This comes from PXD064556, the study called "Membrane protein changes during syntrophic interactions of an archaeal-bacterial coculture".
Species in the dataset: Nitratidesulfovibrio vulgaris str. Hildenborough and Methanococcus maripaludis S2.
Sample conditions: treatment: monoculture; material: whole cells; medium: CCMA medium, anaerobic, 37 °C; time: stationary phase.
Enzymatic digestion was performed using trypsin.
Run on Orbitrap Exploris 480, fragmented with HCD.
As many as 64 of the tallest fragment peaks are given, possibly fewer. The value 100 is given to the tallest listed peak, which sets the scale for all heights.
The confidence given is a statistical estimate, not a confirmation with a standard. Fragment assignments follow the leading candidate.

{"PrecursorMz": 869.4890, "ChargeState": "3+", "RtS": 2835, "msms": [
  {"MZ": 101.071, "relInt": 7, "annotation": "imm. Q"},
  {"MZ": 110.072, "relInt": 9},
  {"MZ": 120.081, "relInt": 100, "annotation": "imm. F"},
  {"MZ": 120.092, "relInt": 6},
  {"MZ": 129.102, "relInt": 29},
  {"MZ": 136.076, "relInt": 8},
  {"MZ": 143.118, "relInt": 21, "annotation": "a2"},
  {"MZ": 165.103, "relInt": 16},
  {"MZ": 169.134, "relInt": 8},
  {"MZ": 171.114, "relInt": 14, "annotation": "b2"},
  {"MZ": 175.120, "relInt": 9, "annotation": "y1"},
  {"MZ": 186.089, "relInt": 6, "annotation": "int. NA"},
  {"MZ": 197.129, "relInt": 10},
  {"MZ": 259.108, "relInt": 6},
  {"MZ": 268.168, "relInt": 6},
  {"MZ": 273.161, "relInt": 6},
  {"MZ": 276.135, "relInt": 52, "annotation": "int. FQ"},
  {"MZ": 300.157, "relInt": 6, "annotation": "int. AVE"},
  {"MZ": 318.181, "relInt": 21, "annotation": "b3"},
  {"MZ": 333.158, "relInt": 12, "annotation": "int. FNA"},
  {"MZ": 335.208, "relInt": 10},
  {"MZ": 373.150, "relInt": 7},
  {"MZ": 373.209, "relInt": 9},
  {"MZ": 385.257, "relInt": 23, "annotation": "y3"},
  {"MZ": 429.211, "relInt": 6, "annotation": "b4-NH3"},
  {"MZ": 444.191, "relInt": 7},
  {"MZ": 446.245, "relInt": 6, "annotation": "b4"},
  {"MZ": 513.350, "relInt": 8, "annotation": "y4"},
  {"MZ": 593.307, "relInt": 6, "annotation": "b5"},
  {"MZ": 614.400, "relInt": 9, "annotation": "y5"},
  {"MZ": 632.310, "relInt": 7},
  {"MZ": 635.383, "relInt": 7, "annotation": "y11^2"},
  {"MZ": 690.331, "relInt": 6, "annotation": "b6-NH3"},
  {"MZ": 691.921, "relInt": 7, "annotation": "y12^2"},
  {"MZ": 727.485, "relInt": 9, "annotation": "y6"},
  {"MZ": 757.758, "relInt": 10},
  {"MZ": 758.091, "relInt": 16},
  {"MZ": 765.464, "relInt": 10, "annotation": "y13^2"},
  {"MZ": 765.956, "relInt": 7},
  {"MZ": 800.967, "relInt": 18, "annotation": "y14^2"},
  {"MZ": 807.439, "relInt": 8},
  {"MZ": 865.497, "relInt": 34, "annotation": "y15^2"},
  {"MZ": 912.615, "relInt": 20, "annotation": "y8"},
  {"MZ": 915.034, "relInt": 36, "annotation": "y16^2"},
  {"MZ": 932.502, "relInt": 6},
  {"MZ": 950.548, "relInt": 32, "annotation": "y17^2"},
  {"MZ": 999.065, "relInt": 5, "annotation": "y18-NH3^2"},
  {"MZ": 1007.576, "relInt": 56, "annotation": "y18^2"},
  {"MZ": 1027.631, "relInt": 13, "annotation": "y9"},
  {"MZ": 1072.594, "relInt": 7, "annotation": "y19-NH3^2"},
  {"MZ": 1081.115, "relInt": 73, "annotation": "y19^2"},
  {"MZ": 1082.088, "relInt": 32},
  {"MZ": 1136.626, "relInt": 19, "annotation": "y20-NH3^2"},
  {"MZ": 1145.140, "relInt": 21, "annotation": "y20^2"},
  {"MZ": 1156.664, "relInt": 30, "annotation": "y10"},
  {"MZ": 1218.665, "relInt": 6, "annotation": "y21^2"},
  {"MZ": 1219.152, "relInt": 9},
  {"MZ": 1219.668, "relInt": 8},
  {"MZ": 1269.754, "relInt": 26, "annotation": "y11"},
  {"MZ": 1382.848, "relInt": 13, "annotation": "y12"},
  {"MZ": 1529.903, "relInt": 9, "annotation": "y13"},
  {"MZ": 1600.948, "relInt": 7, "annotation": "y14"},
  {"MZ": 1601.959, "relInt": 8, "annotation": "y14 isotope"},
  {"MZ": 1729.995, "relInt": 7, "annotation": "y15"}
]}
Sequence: GLFQFNAVEAFLIEDGKLTKPLR, probability 0.99
Theoretical neutral mass: 2605.4268 Da
Precursor mass error: +7.0 ppm
Matched intensity: 77%
Backbone bonds with an ion: 19 of 22
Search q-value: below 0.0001
Protein: Modulator of DNA gyrase (MMP1488, Q6LX64)
Residues: 384-406
Protein's organism: Methanococcus maripaludis
Precursor neutral mass: 2605.445 Da
Order taken from the database: G1-L2, G16-K17, P21-L22